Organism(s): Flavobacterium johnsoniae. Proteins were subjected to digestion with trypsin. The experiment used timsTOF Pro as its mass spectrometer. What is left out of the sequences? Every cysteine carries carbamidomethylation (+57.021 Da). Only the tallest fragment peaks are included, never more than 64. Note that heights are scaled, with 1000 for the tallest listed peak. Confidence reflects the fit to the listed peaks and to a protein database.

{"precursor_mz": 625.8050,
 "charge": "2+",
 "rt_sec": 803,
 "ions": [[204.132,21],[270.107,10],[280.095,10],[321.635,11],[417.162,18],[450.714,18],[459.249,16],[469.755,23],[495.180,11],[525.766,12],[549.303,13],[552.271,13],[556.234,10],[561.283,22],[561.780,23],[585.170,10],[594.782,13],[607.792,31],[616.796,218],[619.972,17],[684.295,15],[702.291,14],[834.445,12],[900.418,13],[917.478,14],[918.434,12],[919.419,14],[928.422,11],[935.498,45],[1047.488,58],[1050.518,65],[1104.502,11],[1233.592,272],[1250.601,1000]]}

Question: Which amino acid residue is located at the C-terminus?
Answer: K, that is, lysine.

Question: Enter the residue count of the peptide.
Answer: Residue count: 11.

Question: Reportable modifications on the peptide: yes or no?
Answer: No, there is none to report.

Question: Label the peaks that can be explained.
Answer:
ion	m/z
y2	204.132
b4	417.162
y8-H2O(2+)	459.249
y9(2+)	525.766
y5	549.303
y10-H2O(2+)	552.271
y10(2+)	561.283
y10(2+) iso1	561.780
parent-H2O(2+)	616.796
b6-H2O	684.295
y7	834.445
y8-H2O	917.478
b8-H2O	928.422
y8	935.498
b9	1047.488
y9	1050.518
b10	1104.502
parent	1250.601

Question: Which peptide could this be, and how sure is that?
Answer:
1. EADTERPFTGK (99%)